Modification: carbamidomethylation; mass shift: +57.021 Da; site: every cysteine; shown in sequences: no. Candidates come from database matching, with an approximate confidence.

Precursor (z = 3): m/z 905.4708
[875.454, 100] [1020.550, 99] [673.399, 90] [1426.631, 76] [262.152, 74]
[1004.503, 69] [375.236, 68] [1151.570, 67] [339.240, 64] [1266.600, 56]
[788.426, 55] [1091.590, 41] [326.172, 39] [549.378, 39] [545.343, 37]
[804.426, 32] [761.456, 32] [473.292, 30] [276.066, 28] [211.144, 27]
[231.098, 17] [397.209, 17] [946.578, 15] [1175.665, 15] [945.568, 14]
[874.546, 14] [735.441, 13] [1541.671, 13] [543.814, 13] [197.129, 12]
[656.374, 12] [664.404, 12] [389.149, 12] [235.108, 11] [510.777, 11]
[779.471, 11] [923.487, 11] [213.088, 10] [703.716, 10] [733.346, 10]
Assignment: ETPLKPIPVEALCDFESDQGLISR [firm]
Modified residues: only the fixed ones; Calculated mass: 2713.3633 Da; Precursor error: +10.0 ppm; Matched intensity: 76%; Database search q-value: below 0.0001; From protein: Periplakin (Ppl, Q9R269); Protein positions: 394-417
Fragment assignments:
[875.454, 100](y8) [1020.550, 99](none) [673.399, 90](y6) [1426.631, 76](y12) [262.152, 74](y2)
[1004.503, 69](y9) [375.236, 68](y3) [1151.570, 67](y10) [339.240, 64](internal PLK) [1266.600, 56](y11)
[788.426, 55](y7) [1091.590, 41](none) [326.172, 39](internal PVE) [549.378, 39](internal PLKPI) [545.343, 37](y5)
[804.426, 32](none) [761.456, 32](b7-H2O) [473.292, 30](none) [276.066, 28](internal CD) [211.144, 27](internal PL)
[231.098, 17](b2) [397.209, 17](internal PVEA) [946.578, 15](none) [1175.665, 15](b11) [945.568, 14](none)
[874.546, 14](none) [735.441, 13](none) [1541.671, 13](none) [543.814, 13](b10-H2O++) [197.129, 12](internal PV)
[656.374, 12](y6-NH3) [664.404, 12](none) [389.149, 12](internal LCD) [235.108, 11](none) [510.777, 11](none)
[779.471, 11](b7) [923.487, 11](none) [213.088, 10](b2-H2O) [703.716, 10](none) [733.346, 10](none)

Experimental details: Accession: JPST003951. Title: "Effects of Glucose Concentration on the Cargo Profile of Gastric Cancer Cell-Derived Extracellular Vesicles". Taxon: Mus musculus. Experimental condition: strain: GAN-KP gastric cancer cells; material: extracellular vesicles from conditioned medium. Protease: trypsin. Analysis was carried out on Q Exactive.